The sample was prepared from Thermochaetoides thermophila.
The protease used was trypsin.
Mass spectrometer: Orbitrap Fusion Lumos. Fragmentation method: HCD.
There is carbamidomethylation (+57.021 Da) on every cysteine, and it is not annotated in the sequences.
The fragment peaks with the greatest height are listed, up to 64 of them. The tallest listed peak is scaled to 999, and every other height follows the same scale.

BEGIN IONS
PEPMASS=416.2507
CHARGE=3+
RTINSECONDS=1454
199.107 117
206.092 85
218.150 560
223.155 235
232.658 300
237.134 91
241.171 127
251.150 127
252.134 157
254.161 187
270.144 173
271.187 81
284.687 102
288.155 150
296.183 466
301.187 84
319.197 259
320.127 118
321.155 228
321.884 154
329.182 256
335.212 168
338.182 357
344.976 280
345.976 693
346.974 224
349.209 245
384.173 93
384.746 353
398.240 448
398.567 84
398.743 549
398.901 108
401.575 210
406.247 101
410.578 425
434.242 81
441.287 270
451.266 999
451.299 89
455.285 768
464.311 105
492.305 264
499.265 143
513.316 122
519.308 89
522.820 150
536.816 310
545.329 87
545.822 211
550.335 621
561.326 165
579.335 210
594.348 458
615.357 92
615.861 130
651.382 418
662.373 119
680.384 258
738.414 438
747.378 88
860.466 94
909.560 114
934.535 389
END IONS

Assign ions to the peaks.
[(451.266, "y3"), (455.285, "b8^2"), (550.335, "y4"), (398.743, "b7^2"), (296.183, "b2-17"), (738.414, "y6"), (410.578, "precursor-17^3"), (651.382, "y5"), (934.535, "y8"), (338.182, "y2"), (536.816, "b9^2"), (492.305, "b4-17"), (680.384, "b6-17"), (349.209, "b6^2"), (321.155, "y2-17"), (545.822, "y9^2"), (579.335, "b5-17"), (254.161, "int RP"), (270.144, "int VST-18"), (288.155, "int VST"), (909.560, "b8"), (434.242, "y3-17")]

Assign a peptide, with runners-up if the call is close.
#1 RRPVSTVLYR (99%)

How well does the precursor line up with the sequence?
By calculation the m/z is 416.2508, which means an error of -0.3 ppm.